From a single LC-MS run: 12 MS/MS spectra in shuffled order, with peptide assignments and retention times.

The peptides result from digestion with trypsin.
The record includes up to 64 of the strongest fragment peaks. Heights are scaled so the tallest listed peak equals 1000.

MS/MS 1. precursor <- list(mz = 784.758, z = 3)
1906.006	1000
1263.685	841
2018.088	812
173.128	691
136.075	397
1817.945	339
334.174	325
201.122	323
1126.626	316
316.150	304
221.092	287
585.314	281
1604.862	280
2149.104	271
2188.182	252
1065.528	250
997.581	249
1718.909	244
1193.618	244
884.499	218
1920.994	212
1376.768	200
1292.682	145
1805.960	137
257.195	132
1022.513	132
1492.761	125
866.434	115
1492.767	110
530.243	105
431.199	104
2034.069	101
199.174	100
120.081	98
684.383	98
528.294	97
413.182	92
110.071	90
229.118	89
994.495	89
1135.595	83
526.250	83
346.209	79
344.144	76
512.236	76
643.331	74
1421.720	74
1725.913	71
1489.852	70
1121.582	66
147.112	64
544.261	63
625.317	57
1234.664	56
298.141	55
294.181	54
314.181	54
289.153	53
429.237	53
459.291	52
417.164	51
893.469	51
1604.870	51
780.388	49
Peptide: YGILSVDDLIHEIVTVGPHFK (prob. 99%)
Ions assigned:
110.071 → imm(H)
120.081 → imm(F)
136.075 → imm(Y)
147.112 → y1+
173.128 → internal LS-CO
201.122 → internal LS
221.092 → b2+
229.118 → internal DL
294.181 → y2+
334.174 → b3+
344.144 → internal DDL
417.164 → internal SVDD
528.294 → y4+
585.314 → y5+
684.383 → y6+
884.499 → y8+
997.581 → y9+
1126.626 → y10+
1263.685 → y11+
1376.768 → y12+
1489.852 → y13+
1604.870 → y14+
1906.006 → y17+
Retention time: 85.0 min

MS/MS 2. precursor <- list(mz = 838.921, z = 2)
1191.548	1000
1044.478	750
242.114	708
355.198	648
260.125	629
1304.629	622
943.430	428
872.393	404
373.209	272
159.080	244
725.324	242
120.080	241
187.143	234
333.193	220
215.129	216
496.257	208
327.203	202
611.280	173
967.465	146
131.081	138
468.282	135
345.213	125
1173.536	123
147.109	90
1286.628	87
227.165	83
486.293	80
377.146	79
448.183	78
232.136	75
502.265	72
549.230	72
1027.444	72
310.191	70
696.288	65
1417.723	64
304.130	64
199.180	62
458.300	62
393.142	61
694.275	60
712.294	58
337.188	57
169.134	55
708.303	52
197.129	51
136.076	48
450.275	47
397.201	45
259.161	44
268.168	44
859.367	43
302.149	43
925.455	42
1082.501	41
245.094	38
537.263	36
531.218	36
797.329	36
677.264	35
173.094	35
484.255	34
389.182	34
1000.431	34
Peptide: SATILFTAFNDYWK (prob. 99%)
Ions assigned:
120.080 → imm(F)
131.081 → a2+
136.076 → imm(Y)
173.094 → internal AT
242.114 → b3-H2O+
260.125 → b3+
333.193 → y2+
345.213 → a4+
355.198 → b4-H2O+
373.209 → b4+
377.146 → internal FND
393.142 → internal NDY
448.183 → internal AFND
458.300 → a5+
468.282 → b5-H2O+
486.293 → b5+
496.257 → y3+
611.280 → y4+
708.303 → y5-NH3+
725.324 → y5+
872.393 → y6+
943.430 → y7+
1027.444 → y8-NH3+
1044.478 → y8+
1173.536 → y9-H2O+
1191.548 → y9+
1286.628 → y10-H2O+
1304.629 → y10+
1417.723 → y11+
Retention time: 73.5 min

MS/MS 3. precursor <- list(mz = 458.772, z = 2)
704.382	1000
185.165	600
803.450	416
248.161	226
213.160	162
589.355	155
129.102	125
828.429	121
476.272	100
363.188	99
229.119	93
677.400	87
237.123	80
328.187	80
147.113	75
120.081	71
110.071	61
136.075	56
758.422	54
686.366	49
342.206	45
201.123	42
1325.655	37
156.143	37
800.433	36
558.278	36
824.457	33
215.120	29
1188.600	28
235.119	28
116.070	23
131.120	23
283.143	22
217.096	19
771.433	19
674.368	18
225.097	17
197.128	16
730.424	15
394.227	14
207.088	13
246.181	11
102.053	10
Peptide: IVDLLDTK (prob. 99%)
Ions assigned:
129.102 → y1-H2O+
147.113 → y1+
185.165 → a2+
201.123 → internal DL-CO
213.160 → b2+
229.119 → internal DL
248.161 → y2+
328.187 → b3+
363.188 → y3+
476.272 → y4+
589.355 → y5+
686.366 → y6-H2O+
704.382 → y6+
803.450 → y7+
Retention time: 35.3 min

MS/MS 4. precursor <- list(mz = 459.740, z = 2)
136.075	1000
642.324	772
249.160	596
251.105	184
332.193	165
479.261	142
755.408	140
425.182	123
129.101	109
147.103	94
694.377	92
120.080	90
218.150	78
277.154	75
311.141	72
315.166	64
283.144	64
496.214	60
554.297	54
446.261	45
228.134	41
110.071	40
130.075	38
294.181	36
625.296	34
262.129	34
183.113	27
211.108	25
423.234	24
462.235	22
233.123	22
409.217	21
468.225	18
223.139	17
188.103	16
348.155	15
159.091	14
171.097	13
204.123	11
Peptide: YIYFNAK (prob. 99%)
Ions assigned:
120.080 → imm(F)
129.101 → y1-H2O+
136.075 → imm(Y)
218.150 → y2+
249.160 → a2+
277.154 → b2+
283.144 → internal YF-CO
311.141 → internal YF
315.166 → y3-NH3+
332.193 → y3+
425.182 → internal YFN
462.235 → y4-NH3+
479.261 → y4+
625.296 → y5-NH3+
642.324 → y5+
755.408 → y6+
Retention time: 21.1 min

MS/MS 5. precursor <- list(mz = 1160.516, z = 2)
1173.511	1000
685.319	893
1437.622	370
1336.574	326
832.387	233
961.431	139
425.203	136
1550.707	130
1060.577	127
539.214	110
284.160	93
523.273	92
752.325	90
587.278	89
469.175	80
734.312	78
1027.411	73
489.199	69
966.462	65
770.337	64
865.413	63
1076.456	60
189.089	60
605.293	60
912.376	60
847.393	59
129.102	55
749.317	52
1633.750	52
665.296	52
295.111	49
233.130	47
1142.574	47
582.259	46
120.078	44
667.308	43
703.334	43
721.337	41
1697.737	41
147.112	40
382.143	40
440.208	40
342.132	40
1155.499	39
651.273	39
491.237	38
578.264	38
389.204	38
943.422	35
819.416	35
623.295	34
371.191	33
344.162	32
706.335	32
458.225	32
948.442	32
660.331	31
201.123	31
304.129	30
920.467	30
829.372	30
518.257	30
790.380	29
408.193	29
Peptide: TSLSSFM(+15.99)ITYPDEFPYYDK (prob. 99%)
Ions assigned:
129.102 → y1-H2O+
147.112 → y1+
189.089 → b2+
201.123 → internal SL
284.160 → b3-H2O+
295.111 → internal FM(+15.99)
342.132 → internal PDE
371.191 → b4-H2O+
382.143 → internal SFM(+15.99)
389.204 → b4+
408.193 → internal FM(+15.99)I
425.203 → y3+
458.225 → b5-H2O+
469.175 → internal SSFM(+15.99)
489.199 → internal PDEF
539.214 → internal PYYD
605.293 → b6-H2O+
667.308 → y5-H2O+
685.319 → y5+
749.317 → internal PDEFPY
752.325 → b7-H2O+
770.337 → b7+
832.387 → y6+
865.413 → b8-H2O+
920.467 → b9-CH4SO+
943.422 → y7-H2O+
961.431 → y7+
966.462 → b9-H2O+
1076.456 → y8+
1155.499 → y9-H2O+
1173.511 → y9+
1336.574 → y10+
1437.622 → y11+
1550.707 → y12+
1633.750 → y13-CH4SO+
1697.737 → y13+
Retention time: 58.9 min

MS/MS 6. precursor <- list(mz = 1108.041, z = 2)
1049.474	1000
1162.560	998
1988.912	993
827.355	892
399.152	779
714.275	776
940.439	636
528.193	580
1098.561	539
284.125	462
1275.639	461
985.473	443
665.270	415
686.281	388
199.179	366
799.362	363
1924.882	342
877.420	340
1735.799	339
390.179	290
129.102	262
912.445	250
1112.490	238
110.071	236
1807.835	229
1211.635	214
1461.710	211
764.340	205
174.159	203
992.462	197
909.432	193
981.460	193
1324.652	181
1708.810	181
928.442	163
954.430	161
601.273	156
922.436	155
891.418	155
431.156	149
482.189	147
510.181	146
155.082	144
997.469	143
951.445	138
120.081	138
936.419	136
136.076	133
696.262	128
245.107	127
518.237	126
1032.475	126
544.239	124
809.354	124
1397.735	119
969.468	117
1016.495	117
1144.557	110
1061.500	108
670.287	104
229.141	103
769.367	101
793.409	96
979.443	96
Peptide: LIPGEDEWILGDLVM(+15.99)QHAY (prob. 99%)
Ions assigned:
110.071 → imm(H)
136.076 → imm(Y)
199.179 → a2+
284.125 → internal PGE
390.179 → y3+
399.152 → internal PGED
431.156 → internal DEW
518.237 → y4+
528.193 → internal PGEDE
544.239 → internal DEWI
601.273 → y5-CH4SO+
665.270 → y5+
714.275 → internal PGEDEW
764.340 → y6+
877.420 → y7+
912.445 → a8+
922.436 → b8-H2O+
940.439 → b8+
985.473 → y9-CH4SO+
992.462 → y8+
1049.474 → y9+
1098.561 → y10-CH4SO+
1144.557 → y10-H2O+
1162.560 → y10+
1275.639 → y11+
1461.710 → y12+
1988.912 → y17+
Retention time: 77.7 min

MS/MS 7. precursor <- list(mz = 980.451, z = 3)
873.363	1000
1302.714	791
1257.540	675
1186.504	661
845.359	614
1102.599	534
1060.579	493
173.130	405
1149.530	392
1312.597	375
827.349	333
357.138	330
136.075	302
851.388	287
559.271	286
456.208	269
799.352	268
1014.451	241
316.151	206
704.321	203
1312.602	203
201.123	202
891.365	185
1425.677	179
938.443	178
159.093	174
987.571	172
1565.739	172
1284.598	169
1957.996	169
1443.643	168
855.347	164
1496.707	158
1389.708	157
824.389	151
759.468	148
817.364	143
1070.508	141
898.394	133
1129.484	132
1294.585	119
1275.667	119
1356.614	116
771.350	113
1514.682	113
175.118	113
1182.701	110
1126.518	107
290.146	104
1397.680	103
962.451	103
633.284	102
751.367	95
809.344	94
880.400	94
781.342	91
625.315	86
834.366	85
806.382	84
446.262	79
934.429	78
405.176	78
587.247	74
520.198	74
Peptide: WSLTHPSEPNYLASVAGDYFALDDDR (prob. 99%)
Ions assigned:
136.075 → imm(Y)
159.093 → imm(W)
175.118 → y1+
290.146 → y2+
405.176 → y3+
520.198 → y4+
625.315 → b5+
633.284 → y5+
704.321 → y6+
834.366 → y7-NH3+
851.388 → y7+
938.443 → b8+
1014.451 → y8+
1129.484 → y9+
1149.530 → b10+
1186.504 → y10+
1257.540 → y11+
1284.598 → a11+
1294.585 → b11-H2O+
1312.597 → b11+
1356.614 → y12+
1397.680 → a12+
1425.677 → b12+
1443.643 → y13+
1496.707 → b13+
1514.682 → y14+
1565.739 → b14-H2O+
Retention time: 66.0 min

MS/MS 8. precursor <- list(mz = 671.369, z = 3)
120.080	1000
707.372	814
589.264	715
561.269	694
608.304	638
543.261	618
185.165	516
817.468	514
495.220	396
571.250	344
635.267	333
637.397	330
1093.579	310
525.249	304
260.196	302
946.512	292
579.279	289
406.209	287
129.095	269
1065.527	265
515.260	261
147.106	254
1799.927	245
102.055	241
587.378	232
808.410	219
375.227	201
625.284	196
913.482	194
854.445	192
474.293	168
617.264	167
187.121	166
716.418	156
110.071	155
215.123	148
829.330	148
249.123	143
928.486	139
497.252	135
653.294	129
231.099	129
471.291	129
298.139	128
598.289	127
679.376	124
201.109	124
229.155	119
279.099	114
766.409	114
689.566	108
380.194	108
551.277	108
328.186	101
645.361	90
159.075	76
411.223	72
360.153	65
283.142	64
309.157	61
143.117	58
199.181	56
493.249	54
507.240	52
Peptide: VIPPNADLVFETELVDIK (prob. 99%)
Ions assigned:
102.055 → imm(E)
120.080 → imm(F)
185.165 → a2+
260.196 → y2+
283.142 → internal PNA
309.157 → internal PPN
328.186 → internal DLV
375.227 → y3+
380.194 → internal PPNA
474.293 → y4+
495.220 → internal PPNAD
587.378 → y5+
608.304 → internal PPNADL
679.376 → a7+
707.372 → b7+
716.418 → y6+
817.468 → y7+
946.512 → y8+
1093.579 → y9+
1799.927 → y16+
Retention time: 69.3 min

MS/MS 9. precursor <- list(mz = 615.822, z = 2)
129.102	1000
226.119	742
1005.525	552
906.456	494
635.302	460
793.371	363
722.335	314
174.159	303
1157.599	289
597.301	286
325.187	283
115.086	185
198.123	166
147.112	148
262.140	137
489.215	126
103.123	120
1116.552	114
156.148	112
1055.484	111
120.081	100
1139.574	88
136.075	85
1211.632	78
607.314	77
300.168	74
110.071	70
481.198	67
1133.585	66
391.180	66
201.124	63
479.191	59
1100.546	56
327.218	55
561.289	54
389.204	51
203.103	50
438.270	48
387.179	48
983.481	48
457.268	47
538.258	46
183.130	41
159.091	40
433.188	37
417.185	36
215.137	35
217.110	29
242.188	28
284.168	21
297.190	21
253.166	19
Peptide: PQVLASPFEDK (prob. 99%)
Ions assigned:
120.081 → imm(F)
129.102 → y1-H2O+
147.112 → y1+
198.123 → a2+
226.119 → b2+
262.140 → y2+
297.190 → a3+
325.187 → b3+
391.180 → y3+
438.270 → b4+
607.314 → prec-NH3++
635.302 → y5+
722.335 → y6+
793.371 → y7+
906.456 → y8+
1005.525 → y9+
1116.552 → y10-NH3+
1133.585 → y10+
Retention time: 31.8 min

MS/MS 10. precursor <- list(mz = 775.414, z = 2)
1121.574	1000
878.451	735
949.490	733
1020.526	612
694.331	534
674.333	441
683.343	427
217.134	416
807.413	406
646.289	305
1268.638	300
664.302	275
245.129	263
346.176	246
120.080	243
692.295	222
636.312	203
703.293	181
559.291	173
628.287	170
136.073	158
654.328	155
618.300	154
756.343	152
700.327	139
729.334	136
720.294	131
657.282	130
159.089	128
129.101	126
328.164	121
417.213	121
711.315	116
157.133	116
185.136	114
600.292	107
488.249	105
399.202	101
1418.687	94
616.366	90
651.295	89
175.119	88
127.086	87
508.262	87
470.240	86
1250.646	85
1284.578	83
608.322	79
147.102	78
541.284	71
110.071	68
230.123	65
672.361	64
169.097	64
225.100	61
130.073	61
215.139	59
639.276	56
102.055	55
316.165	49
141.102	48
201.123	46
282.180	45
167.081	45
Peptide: IAPFTAAAIGEWFR (prob. 99%)
Ions assigned:
102.055 → imm(E)
120.080 → imm(F)
141.102 → internal AP-CO
157.133 → a2+
169.097 → internal AP
175.119 → y1+
217.134 → internal PF-CO
245.129 → internal PF
282.180 → b3+
316.165 → internal APF
328.164 → internal PFT-H2O
346.176 → internal PFT
417.213 → internal APFT
488.249 → internal PFTAA
508.262 → y3+
559.291 → internal PFTAAA
672.361 → b7+
683.343 → y12++
694.331 → y5+
807.413 → y6+
878.451 → y7+
949.490 → y8+
1020.526 → y9+
1121.574 → y10+
1250.646 → y11-H2O+
1268.638 → y11+
Retention time: 75.4 min

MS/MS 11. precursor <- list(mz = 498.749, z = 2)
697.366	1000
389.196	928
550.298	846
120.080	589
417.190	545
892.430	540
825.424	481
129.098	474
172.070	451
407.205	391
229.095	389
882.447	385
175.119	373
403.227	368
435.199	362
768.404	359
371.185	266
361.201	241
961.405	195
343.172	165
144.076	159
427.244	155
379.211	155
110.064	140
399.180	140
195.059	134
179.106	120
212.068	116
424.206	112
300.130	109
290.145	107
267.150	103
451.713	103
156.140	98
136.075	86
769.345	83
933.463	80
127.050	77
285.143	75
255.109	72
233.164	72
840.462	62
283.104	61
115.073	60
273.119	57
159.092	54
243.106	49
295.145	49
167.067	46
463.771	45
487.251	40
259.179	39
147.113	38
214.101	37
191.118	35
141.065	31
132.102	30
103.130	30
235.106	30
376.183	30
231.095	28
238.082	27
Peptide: NGGAFFLDR (prob. 99%)
Ions assigned:
120.080 → imm(F)
144.076 → a2+
172.070 → b2+
175.119 → y1+
212.068 → b3-NH3+
229.095 → b3+
267.150 → internal FF-CO
273.119 → y2-NH3+
283.104 → b4-NH3+
290.145 → y2+
295.145 → internal FF
300.130 → b4+
403.227 → y3+
550.298 → y4+
697.366 → y5+
768.404 → y6+
825.424 → y7+
882.447 → y8+
Retention time: 36.4 min

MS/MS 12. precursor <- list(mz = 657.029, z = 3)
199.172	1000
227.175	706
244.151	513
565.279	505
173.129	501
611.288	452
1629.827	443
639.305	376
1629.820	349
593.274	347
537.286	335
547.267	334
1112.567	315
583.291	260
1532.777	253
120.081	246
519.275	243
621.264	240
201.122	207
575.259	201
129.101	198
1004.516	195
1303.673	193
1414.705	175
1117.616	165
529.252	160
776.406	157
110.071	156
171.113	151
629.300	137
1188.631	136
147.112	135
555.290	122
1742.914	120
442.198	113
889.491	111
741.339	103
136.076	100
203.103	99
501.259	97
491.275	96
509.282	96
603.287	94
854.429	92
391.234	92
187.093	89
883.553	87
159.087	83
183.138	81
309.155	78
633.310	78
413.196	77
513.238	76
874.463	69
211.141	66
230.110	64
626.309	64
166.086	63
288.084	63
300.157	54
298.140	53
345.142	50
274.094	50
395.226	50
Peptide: LILPTQDALDLHTFFPK (prob. 99%)
Ions assigned:
110.071 → imm(H)
120.081 → imm(F)
129.101 → y1-H2O+
147.112 → y1+
227.175 → b2+
300.157 → internal DAL
345.142 → internal TQD
391.234 → y3+
626.309 → internal PTQDAL
776.406 → y6+
889.491 → y7+
1004.516 → y8+
1117.616 → y9+
1188.631 → y10+
1303.673 → y11+
1414.705 → y12-NH3+
1532.777 → y13+
1629.827 → y14+
1742.914 → y15+
Retention time: 66.0 min